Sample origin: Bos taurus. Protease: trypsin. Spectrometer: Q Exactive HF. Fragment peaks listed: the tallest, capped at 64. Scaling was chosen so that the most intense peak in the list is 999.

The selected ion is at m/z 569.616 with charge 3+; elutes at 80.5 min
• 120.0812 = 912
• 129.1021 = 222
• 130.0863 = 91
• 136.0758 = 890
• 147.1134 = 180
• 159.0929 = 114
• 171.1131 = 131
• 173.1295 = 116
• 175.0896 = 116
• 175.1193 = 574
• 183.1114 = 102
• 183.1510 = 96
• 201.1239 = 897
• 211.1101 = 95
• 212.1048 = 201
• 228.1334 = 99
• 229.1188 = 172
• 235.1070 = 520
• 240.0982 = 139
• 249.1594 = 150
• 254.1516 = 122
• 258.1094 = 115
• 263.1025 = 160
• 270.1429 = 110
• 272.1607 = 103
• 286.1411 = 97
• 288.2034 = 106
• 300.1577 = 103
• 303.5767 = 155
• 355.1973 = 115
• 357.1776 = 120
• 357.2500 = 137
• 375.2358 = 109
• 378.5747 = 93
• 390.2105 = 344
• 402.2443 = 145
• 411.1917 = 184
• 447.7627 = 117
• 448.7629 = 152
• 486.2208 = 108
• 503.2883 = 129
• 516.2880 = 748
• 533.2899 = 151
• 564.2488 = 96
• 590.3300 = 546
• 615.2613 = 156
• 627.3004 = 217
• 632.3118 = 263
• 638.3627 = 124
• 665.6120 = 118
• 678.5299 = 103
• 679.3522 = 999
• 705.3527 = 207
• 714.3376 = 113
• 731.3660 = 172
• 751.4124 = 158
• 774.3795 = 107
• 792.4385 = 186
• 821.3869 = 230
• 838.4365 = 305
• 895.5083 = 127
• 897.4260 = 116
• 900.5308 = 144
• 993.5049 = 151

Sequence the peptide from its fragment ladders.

The precursor m/z of 569.616 at charge 3+ translates to a neutral mass of 1705.826 Da.

Start at 19.018 (water plus a proton) and follow the y series from the C-terminus:
y1 175.1193: +156.1015 = R
y2 288.2034: +113.0841 = L/I
y3 402.2443: +114.0409 = N
y4 516.2880: +114.0437 = N
y5 679.3522: +163.0642 = Y
y6 792.4385: +113.0863 = L/I
y8 993.5049: +201.0664 = possibly N + S
MH+ minus the last y ion: 713.33 = an open gap

b ions, from the N-terminus, starting at a proton (1.007):
b2 229.1188: +228.1115 = possibly D + L/I, or E + V, or M + P
b3 357.1776: +128.0588 = Q
b4 486.2208: +129.0432 = E
b5 615.2613: +129.0405 = E
b6 714.3376: +99.0763 = V

Putting the steps together: [228.1115]QEEV[201.0664]LYNNLR. This is not a full sequence. L stands for leucine or isoleucine, which have the same mass.

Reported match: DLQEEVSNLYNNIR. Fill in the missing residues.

228.1115: DL, 228.111 by calculation
201.0664: SN, 201.075 by calculation
The whole peptide comes to 1705.827 Da, against 1705.826 measured.

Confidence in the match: 99%
Annotation: 136.0758 -> immonium Y, 175.1193 -> y1, 201.1239 -> a2, 211.1101 -> b2-H2O, 229.1188 -> b2, 288.2034 -> y2, 357.1776 -> b3, 402.2443 -> y3, 486.2208 -> b4, 516.2880 -> y4, 615.2613 -> b5, 679.3522 -> y5, 714.3376 -> b6, 792.4385 -> y6, 993.5049 -> y8